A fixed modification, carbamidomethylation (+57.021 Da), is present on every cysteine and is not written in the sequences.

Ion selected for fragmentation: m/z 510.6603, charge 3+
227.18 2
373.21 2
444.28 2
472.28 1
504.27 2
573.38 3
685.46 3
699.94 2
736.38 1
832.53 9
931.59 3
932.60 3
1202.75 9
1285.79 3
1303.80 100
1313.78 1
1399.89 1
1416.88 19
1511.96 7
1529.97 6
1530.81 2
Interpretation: IITGK[hydroxyisobutyryl]VFIKPSIK
Match confidence: 90%
Molecular formula: C74H128N16O18 | Mass error: -0.1 ppm | Intensity explained: 91% | Bonds covered: 8 of 12 | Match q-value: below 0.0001 | Protein match: Flavin-containing monooxygenase 1 (Fmo1, P50285) | Position in protein: 292-304 | Order not shown by the fragments: I8-K9, P10-K13
Matched peaks: 227.18 -> b(2), 444.28 -> y(4), 472.28 -> internal TGK[hydroxyisobutyryl]V, 573.38 -> y(9)^2, 685.46 -> y(6), 699.94 -> y(12)-18^2, 832.53 -> y(7), 931.59 -> y(8), 932.60 -> y(8)+i, 1202.75 -> y(10), 1285.79 -> y(11)-18, 1303.80 -> y(11), 1416.88 -> y(12), 1529.97 -> precursor

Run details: The material is from Mus musculus. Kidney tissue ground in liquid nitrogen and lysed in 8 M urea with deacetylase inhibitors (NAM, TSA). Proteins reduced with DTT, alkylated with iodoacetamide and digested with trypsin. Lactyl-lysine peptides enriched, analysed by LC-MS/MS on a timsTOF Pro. Conditions of this sample: material: kidney. The digest was prepared with trypsin. Acquisition was done on timsTOF Pro. Fragment m/z values are singly charged equivalents where a charge could be assigned, and as recorded otherwise.